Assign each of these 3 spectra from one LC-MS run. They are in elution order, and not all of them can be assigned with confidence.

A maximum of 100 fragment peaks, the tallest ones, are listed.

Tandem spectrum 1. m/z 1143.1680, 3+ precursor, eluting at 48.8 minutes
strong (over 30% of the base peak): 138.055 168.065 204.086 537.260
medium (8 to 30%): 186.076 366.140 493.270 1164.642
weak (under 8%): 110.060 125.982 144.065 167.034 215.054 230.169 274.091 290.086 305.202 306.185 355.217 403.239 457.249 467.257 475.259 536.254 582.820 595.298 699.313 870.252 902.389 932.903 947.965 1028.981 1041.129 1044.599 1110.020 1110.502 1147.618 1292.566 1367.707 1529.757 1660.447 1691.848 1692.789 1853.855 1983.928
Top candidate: unassigned

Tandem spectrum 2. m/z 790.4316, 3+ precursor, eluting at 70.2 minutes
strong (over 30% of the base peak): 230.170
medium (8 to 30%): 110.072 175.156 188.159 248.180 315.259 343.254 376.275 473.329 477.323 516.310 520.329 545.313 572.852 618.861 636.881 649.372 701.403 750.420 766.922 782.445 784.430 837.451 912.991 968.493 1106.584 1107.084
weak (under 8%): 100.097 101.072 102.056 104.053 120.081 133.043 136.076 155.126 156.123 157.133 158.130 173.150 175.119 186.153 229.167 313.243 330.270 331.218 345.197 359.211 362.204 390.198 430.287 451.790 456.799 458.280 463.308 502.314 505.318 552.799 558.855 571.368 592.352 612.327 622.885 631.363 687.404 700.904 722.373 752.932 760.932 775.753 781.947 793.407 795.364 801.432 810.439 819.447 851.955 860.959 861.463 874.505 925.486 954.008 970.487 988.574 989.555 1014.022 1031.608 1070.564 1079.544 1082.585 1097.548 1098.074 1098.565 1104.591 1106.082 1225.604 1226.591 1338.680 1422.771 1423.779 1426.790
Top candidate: [+229.1629]-EVEERHSELEK[+229.1629]LQER
How sure: 0.55
Matched peaks:
101.072 Q immonium
102.056 E immonium
110.072 H immonium
175.119 y1
230.170 tag ion
331.218 a1
359.211 b1
430.287 a2
451.790 y5++
458.280 b2
516.310 y6++
545.313 y4
572.852 y7++
784.430 precursor-H2O+++
912.991 b11++
1031.608 y6
1079.544 b7-NH3
1098.074 b14++
1225.604 b8
1338.680 b9

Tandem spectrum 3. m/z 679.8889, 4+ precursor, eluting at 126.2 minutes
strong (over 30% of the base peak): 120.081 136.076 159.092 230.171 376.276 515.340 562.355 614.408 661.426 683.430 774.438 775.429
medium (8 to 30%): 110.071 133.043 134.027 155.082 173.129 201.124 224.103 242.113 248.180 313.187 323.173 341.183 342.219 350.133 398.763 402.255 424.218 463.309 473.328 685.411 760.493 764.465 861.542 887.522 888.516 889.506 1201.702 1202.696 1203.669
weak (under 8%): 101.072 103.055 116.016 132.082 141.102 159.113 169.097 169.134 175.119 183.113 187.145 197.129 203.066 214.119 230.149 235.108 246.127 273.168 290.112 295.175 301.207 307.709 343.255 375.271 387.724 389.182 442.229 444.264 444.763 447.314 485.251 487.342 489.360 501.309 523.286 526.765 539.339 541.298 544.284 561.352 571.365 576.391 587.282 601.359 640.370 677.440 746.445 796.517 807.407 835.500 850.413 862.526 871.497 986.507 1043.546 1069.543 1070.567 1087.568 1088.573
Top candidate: [+229.1629]-AVITC[+57.0215]RVSLLDGTDVSVDLPK[+229.1629]
How sure: 0.40
Matched peaks:
133.043 C(cam) immonium
230.171 tag ion
301.207 b1
342.219 y4-H2O++
376.276 y1
473.328 y2
614.408 b4
683.430 y4-H2O
746.445 a5
774.438 b5
1043.546 y17-NH3++

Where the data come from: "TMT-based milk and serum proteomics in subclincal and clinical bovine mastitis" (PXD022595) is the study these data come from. Material from Bos taurus was analysed. The sample: material: serum. Proteins were cut into peptides with trypsin. Mass spectrometer: Q Exactive.